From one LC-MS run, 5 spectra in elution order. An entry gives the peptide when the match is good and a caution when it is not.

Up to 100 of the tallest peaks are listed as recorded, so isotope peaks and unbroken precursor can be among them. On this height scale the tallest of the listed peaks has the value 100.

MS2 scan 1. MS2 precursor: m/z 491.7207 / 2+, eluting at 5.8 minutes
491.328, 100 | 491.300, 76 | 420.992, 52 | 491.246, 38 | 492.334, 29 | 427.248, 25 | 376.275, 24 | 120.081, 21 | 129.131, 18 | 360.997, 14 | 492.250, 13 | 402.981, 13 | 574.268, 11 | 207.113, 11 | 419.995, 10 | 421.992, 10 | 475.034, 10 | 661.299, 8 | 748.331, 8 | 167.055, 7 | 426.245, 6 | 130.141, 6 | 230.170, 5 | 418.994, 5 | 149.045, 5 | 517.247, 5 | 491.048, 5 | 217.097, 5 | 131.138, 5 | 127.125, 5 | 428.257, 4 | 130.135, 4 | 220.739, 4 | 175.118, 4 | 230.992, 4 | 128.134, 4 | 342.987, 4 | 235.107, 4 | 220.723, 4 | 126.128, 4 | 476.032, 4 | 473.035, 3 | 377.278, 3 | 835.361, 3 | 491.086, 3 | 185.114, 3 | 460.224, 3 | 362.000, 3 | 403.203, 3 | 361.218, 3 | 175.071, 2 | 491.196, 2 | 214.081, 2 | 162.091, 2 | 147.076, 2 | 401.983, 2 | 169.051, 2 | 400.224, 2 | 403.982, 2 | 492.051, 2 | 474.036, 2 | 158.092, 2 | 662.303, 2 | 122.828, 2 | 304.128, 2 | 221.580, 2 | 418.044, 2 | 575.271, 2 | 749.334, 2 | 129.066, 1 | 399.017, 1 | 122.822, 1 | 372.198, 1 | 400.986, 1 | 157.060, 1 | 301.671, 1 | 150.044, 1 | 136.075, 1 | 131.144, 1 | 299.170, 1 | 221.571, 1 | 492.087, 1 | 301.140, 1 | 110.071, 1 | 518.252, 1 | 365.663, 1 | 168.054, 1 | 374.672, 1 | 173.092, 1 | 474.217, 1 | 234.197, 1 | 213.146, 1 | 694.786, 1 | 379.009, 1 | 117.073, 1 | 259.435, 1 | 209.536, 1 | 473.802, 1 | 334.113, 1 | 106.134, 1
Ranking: not identified

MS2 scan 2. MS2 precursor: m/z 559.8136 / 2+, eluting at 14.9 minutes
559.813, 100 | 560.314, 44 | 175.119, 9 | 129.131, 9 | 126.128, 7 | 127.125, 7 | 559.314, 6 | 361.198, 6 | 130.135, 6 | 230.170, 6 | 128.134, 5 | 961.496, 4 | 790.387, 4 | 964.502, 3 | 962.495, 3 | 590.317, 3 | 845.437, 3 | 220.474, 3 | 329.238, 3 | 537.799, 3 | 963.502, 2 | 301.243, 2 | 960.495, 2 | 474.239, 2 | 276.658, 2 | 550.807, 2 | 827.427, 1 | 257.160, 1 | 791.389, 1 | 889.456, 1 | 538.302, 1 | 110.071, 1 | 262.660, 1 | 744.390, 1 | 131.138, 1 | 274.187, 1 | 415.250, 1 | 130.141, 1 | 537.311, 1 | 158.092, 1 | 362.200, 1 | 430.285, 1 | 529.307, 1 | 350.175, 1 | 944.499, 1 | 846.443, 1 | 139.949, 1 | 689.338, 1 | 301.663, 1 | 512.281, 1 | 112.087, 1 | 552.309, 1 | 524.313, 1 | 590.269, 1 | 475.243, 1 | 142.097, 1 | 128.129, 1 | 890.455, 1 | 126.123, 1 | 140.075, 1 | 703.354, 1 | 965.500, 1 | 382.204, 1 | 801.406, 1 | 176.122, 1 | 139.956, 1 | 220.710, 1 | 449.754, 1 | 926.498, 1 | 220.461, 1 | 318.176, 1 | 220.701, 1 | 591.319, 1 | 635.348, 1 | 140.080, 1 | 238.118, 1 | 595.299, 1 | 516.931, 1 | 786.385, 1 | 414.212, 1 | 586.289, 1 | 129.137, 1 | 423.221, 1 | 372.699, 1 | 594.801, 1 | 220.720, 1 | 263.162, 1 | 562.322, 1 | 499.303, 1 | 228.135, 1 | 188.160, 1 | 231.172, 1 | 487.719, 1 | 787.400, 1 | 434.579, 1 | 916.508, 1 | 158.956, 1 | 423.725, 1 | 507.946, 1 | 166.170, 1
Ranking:
#1 (tmt)-VTC(cam)PGTVR	85%
Fragment ions:
- prec^2, 559.813
- prec^2 13C, 560.314
- y1, 175.119
- reporter ion, 129.131
- reporter ion, 126.128
- reporter ion, 127.125
- reporter ion, 130.135
- whole tag, 230.170
- reporter ion, 128.134
- y7, 790.387
- b3, 590.317
- b6, 845.437
- b1, 329.238
- a1, 301.243
- prec-H2O^2, 550.807
- b6-H2O, 827.427
- y2-NH3, 257.160
- y7 13C, 791.389
- b5, 744.390
- reporter ion, 131.138
- y2, 274.187
- reporter ion, 130.141
- y1-NH3, 158.092
- b2, 430.285
- y5, 529.307
- b7, 944.499
- b6 13C, 846.443
- y6, 689.338
- y5-NH3, 512.281
- immonium R-NH3, 112.087
- reporter ion, 128.129
- reporter ion, 126.123
- y1 13C, 176.122
- b7-H2O, 926.498
- b3 13C, 591.319
- reporter ion, 129.137
- a3, 562.322
- whole tag 13C, 231.172
- a7, 916.508

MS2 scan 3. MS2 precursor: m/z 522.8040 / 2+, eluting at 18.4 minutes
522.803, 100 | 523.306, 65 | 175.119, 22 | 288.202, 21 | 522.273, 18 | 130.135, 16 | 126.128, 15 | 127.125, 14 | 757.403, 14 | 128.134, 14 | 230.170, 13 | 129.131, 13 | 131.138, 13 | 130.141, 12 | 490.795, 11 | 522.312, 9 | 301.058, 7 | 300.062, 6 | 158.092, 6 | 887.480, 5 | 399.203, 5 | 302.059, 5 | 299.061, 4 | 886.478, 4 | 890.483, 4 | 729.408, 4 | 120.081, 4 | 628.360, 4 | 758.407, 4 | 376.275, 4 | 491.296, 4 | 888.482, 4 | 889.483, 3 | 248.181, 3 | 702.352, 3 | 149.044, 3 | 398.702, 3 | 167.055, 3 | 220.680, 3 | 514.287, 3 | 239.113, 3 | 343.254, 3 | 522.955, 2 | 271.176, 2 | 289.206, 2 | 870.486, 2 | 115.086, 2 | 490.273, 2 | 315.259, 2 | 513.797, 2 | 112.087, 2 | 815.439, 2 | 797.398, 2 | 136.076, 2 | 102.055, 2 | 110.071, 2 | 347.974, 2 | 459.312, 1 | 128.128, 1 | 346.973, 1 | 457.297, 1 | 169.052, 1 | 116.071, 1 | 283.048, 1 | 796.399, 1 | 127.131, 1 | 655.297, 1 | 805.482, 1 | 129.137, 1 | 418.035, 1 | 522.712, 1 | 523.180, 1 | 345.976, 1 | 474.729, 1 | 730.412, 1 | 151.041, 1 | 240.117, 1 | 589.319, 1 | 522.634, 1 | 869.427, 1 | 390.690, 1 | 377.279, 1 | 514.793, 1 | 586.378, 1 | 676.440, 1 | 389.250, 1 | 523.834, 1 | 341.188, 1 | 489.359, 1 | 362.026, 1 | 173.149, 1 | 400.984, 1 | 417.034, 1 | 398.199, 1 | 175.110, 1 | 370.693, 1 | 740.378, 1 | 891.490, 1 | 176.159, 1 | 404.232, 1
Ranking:
#1 (tmt)-INGNELR	40%
Fragment ions:
- prec^2, 522.803
- prec^2 13C, 523.306
- y1, 175.119
- y2, 288.202
- reporter ion, 130.135
- reporter ion, 126.128
- reporter ion, 127.125
- b5, 757.403
- reporter ion, 128.134
- whole tag, 230.170
- reporter ion, 129.131
- reporter ion, 131.138
- reporter ion, 130.141
- y1-NH3, 158.092
- a5, 729.408
- b4, 628.360
- b5 13C, 758.407
- y6, 702.352
- prec-NH3^2, 514.287
- b1, 343.254
- y2-NH3, 271.176
- y2 13C, 289.206
- b6, 870.486
- a1, 315.259
- prec-H2O^2, 513.797
- immonium R-NH3, 112.087
- immonium E, 102.055
- reporter ion, 128.128
- b2, 457.297
- reporter ion, 127.131
- reporter ion, 129.137
- a5 13C, 730.412
- prec-NH3^2 13C, 514.793
- b5-NH3, 740.378

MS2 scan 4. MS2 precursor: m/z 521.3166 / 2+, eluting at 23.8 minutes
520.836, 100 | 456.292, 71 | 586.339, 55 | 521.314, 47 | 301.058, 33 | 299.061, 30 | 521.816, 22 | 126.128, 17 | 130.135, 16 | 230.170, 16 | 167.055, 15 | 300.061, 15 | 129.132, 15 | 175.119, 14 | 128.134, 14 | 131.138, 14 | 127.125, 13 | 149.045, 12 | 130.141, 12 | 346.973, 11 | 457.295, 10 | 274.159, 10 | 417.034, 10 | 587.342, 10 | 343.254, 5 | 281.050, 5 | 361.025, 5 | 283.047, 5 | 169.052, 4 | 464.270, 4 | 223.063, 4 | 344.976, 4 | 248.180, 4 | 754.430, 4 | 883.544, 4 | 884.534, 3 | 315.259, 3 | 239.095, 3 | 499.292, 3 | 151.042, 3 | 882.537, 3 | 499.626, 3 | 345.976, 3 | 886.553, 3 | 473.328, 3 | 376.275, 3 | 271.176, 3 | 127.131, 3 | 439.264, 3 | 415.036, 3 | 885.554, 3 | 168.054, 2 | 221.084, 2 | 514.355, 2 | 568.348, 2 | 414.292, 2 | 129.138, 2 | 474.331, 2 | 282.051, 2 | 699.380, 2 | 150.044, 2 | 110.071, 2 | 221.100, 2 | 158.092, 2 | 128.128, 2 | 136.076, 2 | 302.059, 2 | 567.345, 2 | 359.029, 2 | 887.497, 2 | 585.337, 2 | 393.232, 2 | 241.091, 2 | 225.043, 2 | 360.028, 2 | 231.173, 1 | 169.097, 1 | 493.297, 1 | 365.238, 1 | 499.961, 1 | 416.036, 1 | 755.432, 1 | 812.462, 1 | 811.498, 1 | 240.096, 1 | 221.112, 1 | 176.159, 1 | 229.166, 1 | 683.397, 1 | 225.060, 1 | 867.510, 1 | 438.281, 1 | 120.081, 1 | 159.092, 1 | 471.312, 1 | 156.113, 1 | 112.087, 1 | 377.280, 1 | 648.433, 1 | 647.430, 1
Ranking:
#1 (tmt)-IAGDPALR	90%
Fragment ions:
- y4, 456.292
- b4, 586.339
- prec^2, 521.314
- prec^2 13C, 521.816
- reporter ion, 126.128
- reporter ion, 130.135
- whole tag, 230.170
- reporter ion, 129.132
- y1, 175.119
- reporter ion, 128.134
- reporter ion, 131.138
- reporter ion, 127.125
- reporter ion, 130.141
- y4 13C, 457.295
- b4 13C, 587.342
- b1, 343.254
- b6, 754.430
- a1, 315.259
- y2-NH3, 271.176
- reporter ion, 127.131
- y4-NH3, 439.264
- b2, 414.292
- reporter ion, 129.138
- y7, 699.380
- y1-NH3, 158.092
- reporter ion, 128.128
- whole tag 13C, 231.173
- b6 13C, 755.432
- b5, 683.397
- b7, 867.510
- y4-H2O, 438.281
- b3, 471.312
- immonium R-NH3, 112.087

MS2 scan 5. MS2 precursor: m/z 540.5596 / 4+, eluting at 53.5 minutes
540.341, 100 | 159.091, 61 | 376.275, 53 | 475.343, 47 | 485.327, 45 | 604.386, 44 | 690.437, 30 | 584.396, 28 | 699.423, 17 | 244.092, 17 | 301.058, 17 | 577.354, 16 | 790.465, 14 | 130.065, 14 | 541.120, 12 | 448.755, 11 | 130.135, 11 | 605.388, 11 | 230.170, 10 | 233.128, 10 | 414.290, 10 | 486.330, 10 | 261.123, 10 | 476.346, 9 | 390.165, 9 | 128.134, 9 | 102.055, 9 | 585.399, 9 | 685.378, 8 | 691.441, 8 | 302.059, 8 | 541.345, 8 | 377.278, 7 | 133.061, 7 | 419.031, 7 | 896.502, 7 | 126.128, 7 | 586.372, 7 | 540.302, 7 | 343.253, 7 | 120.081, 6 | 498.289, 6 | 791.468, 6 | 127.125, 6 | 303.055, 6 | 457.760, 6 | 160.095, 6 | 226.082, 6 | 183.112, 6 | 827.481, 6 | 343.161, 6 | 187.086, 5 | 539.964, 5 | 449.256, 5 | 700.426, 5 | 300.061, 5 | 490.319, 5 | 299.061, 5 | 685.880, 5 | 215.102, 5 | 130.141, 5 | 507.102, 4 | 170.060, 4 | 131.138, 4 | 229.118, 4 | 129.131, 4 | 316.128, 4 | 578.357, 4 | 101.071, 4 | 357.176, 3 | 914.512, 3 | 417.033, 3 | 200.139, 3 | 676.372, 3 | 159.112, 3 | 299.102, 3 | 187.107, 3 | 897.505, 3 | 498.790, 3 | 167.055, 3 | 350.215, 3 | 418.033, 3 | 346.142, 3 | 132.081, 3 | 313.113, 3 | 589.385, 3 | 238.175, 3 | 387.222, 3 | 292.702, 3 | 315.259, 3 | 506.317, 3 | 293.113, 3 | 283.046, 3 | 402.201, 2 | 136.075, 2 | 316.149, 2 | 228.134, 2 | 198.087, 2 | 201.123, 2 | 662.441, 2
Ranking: unidentified

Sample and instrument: The sample is from Oceanidesulfovibrio marinus. The peptides come from proteins digested with trypsin. These are HCD spectra acquired on Q Exactive Plus.